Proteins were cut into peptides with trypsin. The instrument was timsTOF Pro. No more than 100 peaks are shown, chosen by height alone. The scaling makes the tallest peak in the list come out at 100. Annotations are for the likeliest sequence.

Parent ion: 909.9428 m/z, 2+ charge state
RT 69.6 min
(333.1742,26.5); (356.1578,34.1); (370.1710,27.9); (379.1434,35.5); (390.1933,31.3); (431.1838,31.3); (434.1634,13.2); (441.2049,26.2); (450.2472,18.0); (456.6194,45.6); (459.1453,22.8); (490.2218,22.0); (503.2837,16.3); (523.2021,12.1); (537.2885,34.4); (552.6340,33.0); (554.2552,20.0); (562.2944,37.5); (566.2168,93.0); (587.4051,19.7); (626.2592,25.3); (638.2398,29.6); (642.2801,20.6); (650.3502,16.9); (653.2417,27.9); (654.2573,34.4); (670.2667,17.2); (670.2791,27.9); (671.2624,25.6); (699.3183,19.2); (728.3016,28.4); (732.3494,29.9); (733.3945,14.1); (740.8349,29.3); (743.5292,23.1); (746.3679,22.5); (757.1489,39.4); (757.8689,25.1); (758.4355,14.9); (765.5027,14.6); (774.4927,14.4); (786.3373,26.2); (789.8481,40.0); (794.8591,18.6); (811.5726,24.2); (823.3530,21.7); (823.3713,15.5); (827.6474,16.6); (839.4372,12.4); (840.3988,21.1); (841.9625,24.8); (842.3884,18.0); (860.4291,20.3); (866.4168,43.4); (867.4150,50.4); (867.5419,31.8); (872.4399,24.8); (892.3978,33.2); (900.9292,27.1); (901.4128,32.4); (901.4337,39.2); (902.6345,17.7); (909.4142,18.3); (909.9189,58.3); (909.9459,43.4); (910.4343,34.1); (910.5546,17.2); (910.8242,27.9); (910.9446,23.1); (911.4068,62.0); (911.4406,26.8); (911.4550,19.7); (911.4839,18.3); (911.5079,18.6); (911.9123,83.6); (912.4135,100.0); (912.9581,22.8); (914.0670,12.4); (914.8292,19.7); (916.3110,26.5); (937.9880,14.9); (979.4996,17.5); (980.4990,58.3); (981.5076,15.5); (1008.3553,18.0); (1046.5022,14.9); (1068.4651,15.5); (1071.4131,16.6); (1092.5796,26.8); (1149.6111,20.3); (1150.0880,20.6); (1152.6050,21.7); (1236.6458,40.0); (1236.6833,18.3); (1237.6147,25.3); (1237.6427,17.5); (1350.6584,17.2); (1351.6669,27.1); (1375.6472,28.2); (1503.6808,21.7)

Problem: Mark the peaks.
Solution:
333.17 → y3
390.19 → y4
503.28 → y5
650.35 → y6
866.42 → y8
979.50 → y9
1092.58 → y10
1149.61 → y11
1236.65 → y12
1350.66 → y13
670.28 → b6
840.40 → b8
733.39 → y7-H2O
566.22 → b5-NH3
653.24 → b6-NH3
823.35 → b8-NH3
642.28 → a6
900.93 → precursor-H2O(2+)
901.43 → precursor-NH3(2+)
909.95 → precursor(2+)
1237.64 → y12+i
1351.67 → y13+i

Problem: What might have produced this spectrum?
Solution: ASFYNSGLLDTFIGEGK
Reliability: very strong

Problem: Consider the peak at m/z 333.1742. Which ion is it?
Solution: The identity of the m/z 333.1742 peak is y3: the last 3 residues (EGK), charge 1+.

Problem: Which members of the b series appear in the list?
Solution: b6 and b8.

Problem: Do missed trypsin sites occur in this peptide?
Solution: No, none.

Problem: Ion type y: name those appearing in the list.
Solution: y3, y4, y5, y6, y8, y9, y10, y11, y12 and y13.